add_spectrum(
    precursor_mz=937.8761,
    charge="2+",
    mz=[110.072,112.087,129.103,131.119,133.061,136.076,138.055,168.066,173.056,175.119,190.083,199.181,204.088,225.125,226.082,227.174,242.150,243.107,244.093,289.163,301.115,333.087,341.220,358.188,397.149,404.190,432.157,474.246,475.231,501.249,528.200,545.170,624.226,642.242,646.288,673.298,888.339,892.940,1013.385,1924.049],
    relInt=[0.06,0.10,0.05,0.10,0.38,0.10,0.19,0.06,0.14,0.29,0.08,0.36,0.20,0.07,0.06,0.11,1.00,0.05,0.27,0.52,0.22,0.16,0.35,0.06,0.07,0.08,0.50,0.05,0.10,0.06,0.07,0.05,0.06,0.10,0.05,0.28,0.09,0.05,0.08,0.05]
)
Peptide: LQVC(+57.02)GDPDGEENGANEGN (confidence 90%)
Modified residues: carbamidomethylation on C4
Calculated mass: 1873.7384 Da
Error: -0.4 ppm
Intensity explained: 50%
Neutral mass: 1873.738 Da
Peak identities: y1+ 133.06 | y2-NH3+ 173.06 | y2+ 190.08 | b2-NH3+ 225.13 | b2+ 242.15 | internal NGA 243.11 | y3-H2O+ 301.12 | internal C(+57.02)GD 333.09 | b3+ 341.22 | internal VC(+57.02)GD 432.16 | b4+ 501.25 | internal PDGEEN 642.24 | b6+ 673.30

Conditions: organism=Trypanosoma brucei. Recorded for this sample: material: cells; time: bloodstream form. The protease here was trypsin. Which instrument? Q Exactive. Processing: isotope clusters collapsed and converted to charge 1; other peaks left as measured.